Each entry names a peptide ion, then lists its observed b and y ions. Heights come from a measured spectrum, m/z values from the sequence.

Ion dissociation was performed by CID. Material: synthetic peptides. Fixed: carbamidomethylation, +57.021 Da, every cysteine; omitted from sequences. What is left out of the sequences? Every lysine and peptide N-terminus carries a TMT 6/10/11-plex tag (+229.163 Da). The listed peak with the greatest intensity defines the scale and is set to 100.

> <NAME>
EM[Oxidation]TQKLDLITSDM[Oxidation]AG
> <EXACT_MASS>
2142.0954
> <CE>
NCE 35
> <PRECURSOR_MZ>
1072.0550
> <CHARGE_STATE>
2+
m/z,RelativeIntensity,ion
359.21,4,b1
496.17,1,y5
506.25,2,b2
597.22,10,y6
607.30,2,b3
660.87,71,b7^2
710.30,3,y7
717.41,32,b8^2
735.35,5,b4
773.95,55,b9^2
823.39,11,y8
824.47,21,b10^2
867.99,11,b11^2
925.50,100,b12^2
938.41,1,y9
999.02,61,b13^2
1034.54,21,b14^2
1051.50,1,y10
1092.61,5,b5
1205.70,10,b6
1320.72,31,b7
1408.76,3,y11
1433.81,11,b8
1546.89,19,b9
1637.86,1,y13
1647.94,2,b10
1784.90,2,y14
1850.00,2,b12
//

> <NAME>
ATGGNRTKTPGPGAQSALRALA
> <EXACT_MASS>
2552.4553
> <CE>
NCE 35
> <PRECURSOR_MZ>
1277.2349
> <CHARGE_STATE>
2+
m/z,RelativeIntensity,ion
459.28,3,b3
527.80,2,y11^2
614.40,8,y6
630.34,3,b5
701.43,3,y7
750.44,2,b11^2
786.44,12,b6
798.96,2,b12^2
829.49,5,y8
833.99,2,y15^2
862.99,3,b14^2
884.52,8,y16^2
887.49,3,b7
900.53,5,y9
927.02,9,b15^2
957.55,3,y10
962.57,17,y17^2
970.54,6,b16^2
1006.06,12,b17^2
1019.59,8,y18^2
1048.10,5,y19^2
1054.60,17,y11
1062.60,17,b18^2
1076.61,12,y20^2
1111.62,15,y12
1127.13,11,y21^2
1140.65,38,b19^2
1176.17,27,b20^2
1208.67,73,y13
1232.71,100,b21^2
1244.75,41,b8
1309.72,17,y14
1345.80,15,b9
1499.87,12,b11
1653.94,3,b13
1666.98,9,y15
1724.98,8,b14
1768.03,17,y16
1940.07,3,b16
//

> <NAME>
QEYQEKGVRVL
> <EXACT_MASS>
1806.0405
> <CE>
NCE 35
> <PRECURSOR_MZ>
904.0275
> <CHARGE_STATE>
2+
m/z,RelativeIntensity,ion
358.23,18,b1
387.27,6,y3
450.81,2,y6^2
486.34,7,y4
487.27,28,b2
515.33,1,y7^2
543.36,11,y5
579.36,1,y8^2
632.85,4,b6^2
650.33,12,b3
661.36,29,b7^2
710.90,7,b8^2
725.42,9,y10^2
778.39,19,b4
788.95,100,b9^2
838.48,56,b10^2
900.62,7,y6
907.44,3,b5
1029.66,11,y7
1157.72,11,y8
1264.69,10,b6
1320.78,29,y9
1321.72,23,b7
1420.78,9,b8
1449.83,18,y10
//

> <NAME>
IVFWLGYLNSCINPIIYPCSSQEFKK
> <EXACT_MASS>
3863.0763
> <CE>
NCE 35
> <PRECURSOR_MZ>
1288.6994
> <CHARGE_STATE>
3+
m/z,RelativeIntensity,ion
376.28,5,y1
440.80,5,y3^2
442.32,8,b2
569.36,2,y5^2
589.39,16,b3
656.39,3,y7^2
733.53,3,y2
736.40,7,y8^2
775.47,28,b4
784.93,39,y9^2
866.46,38,y10^2
880.60,7,y3
888.55,34,b5
923.00,11,y11^2
945.58,25,b6
979.54,2,y12^2
1009.64,3,y4
1028.07,33,y13^2
1085.09,15,y14^2
1108.64,36,b7
1137.70,11,y5
1141.63,8,y15^2
1221.72,46,b8
1224.74,41,y6
1265.17,13,y17^2
1311.77,7,y7
1322.19,11,y18^2
1335.77,11,b9
1378.73,11,y19^2
1422.80,7,b10
1460.26,7,y20^2
1471.80,8,y8
1488.77,18,y21^2
1545.31,10,y22^2
1568.85,100,y9
1582.83,11,b11
1638.35,15,y23^2
1695.91,23,b12
1711.89,15,y24^2
1731.91,75,y10
1744.91,15,b25^2
1761.42,10,y25^2
1809.96,38,b13
1845.00,23,y11
1907.01,2,b14
1958.08,2,y12
//

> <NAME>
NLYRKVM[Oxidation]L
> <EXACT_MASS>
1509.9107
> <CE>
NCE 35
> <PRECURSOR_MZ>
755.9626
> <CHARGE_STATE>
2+
m/z,RelativeIntensity,ion
344.21,8,b1
446.29,2,y5^2
457.30,10,b2
527.82,6,y6^2
567.36,13,b5^2
584.36,9,y7^2
616.90,79,b6^2
620.36,7,b3
690.42,100,b7^2
735.46,17,y4
776.46,7,b4
891.56,4,y5
1054.63,7,y6
1133.72,4,b5
1167.71,5,y7
1232.79,4,b6
//

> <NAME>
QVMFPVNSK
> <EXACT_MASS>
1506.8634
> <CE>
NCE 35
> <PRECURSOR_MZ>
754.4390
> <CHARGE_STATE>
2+
m/z,RelativeIntensity,ion
358.23,39,b1
376.28,12,y1
457.30,37,b2
463.31,11,y2
577.35,19,y3
588.34,54,b3
676.42,9,y4
735.41,75,b4
773.47,100,y5
832.46,3,b5
920.54,44,y6
931.53,10,b6
1045.57,8,b7
1051.58,47,y7
1132.60,4,b8
1150.65,36,y8
//

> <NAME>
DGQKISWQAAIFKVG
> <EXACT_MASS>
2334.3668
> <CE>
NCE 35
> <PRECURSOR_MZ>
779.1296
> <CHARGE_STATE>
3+
m/z,RelativeIntensity,ion
345.20,19,b1
402.22,1,b2
444.27,20,b4^2
500.81,10,b5^2
530.28,4,b3
532.37,13,y3
544.33,18,b6^2
624.87,1,y9^2
637.37,22,b7^2
679.43,42,y4
701.40,96,b8^2
724.93,6,y11^2
736.92,100,b9^2
772.44,2,b10^2
792.52,22,y5
828.98,44,b11^2
863.56,27,y6
887.54,3,b4
902.51,18,b12^2
903.56,8,y12^2
934.59,27,y7
967.59,2,y13^2
996.10,21,y14^2
1000.62,4,b5
1062.65,12,y8
1081.14,6,b13^2
1087.65,3,b6
1248.73,5,y9
1273.73,2,b7
1335.76,6,y10
1401.79,3,b8
1448.85,1,y11
1543.86,1,b10
1656.95,1,b11
//